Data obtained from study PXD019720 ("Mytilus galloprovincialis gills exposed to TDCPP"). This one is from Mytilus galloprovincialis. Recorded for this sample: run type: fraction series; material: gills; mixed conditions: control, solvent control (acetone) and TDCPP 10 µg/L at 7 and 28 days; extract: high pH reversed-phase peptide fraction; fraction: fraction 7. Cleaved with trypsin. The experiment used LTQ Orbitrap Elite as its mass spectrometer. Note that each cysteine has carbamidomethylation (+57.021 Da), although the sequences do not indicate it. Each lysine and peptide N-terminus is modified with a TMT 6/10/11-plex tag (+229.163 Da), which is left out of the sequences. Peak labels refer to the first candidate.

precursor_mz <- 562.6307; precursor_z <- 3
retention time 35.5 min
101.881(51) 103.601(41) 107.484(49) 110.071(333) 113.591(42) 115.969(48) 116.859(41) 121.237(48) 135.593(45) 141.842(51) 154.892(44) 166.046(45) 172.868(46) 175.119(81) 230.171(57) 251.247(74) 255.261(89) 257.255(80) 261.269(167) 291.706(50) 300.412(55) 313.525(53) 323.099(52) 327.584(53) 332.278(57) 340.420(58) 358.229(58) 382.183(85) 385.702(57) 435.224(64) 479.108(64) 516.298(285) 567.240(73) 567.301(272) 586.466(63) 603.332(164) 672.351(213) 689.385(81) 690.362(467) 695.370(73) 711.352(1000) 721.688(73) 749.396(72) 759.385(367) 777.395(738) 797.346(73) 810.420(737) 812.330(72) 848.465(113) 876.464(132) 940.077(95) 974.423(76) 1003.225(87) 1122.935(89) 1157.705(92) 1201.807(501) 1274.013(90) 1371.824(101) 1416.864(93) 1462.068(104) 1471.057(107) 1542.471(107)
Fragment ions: 175.119 (y1+), 567.301 (y5+), 711.352 (y7+), 810.420 (y8+), 358.229 (b2+), 516.298 (b4+), 603.332 (b5+), 690.362 (b6+), 777.395 (b7+), 876.464 (b8+), 382.183 (y3-NH3+), 672.351 (b6-H2O+), 759.385 (b7-H2O+), 749.396 (a7+), 848.465 (a8+), 110.071 (imm H), 230.171 (cleaved tag)
Top candidate: AGSASSSVVGSPAHSR (99%)
Modifications: only the fixed ones | Bonds covered: 9 of 15 | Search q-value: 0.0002 | Species: Mytilus galloprovincialis | Stretches of unproven order: A1-G2, S3-A4, G10-S11, P12-S15